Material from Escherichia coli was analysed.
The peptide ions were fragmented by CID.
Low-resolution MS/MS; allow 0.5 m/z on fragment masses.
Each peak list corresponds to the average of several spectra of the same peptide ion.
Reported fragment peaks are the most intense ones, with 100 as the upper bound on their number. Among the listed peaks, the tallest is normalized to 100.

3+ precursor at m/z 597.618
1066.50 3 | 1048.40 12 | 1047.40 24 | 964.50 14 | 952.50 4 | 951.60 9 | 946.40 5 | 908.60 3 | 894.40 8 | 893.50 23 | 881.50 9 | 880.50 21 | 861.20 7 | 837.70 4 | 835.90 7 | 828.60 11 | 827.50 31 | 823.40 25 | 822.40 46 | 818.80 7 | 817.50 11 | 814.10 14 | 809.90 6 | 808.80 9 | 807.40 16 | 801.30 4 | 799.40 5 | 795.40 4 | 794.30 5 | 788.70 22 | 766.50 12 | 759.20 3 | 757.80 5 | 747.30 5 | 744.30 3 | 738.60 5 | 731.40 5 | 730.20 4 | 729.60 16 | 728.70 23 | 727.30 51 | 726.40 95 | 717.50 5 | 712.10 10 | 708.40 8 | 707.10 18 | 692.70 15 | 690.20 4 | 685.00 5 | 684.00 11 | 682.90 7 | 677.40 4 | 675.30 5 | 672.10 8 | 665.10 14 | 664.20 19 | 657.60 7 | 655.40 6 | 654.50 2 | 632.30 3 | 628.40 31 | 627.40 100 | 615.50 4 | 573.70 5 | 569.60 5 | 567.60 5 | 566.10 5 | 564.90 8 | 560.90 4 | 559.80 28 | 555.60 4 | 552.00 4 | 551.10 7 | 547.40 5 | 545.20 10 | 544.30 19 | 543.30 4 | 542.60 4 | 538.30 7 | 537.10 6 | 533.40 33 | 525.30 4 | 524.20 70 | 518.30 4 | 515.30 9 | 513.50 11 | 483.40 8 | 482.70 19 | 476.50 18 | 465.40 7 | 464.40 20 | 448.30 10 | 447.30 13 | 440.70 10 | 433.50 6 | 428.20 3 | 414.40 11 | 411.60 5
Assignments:
464.40: y4
627.40: y5 +Y
726.40: y6 +V
414.40: y7^2 +T
544.30: b4
822.40: b6 +YD
893.50: b7 +A
964.50: b8 +A
482.70: b8^2
533.40: b9^2 +T
766.50: b13^2
951.60: y9-H2O
524.20: b9-H2O^2
684.00: b12-H2O^2
814.10: b14-H2O^2
447.30: b7^2 or y4-NH3
827.50: y7 or y14^2
465.40: y4 13C
628.40: y5 13C
727.30: y6 13C
823.40: b6 13C
894.40: b7 13C
952.50: y9-H2O 13C
Proposed sequence: HQYDYDAATVYGFLK - 0.99
PTMs: none
Chemical formula: C84H115N19O25
Calculated monoisotopic mass: 1789.8312 Da
Matched intensity: 52%
Order not shown by the fragments: H1-D4, Y5-D6, G12-F13, L14-K15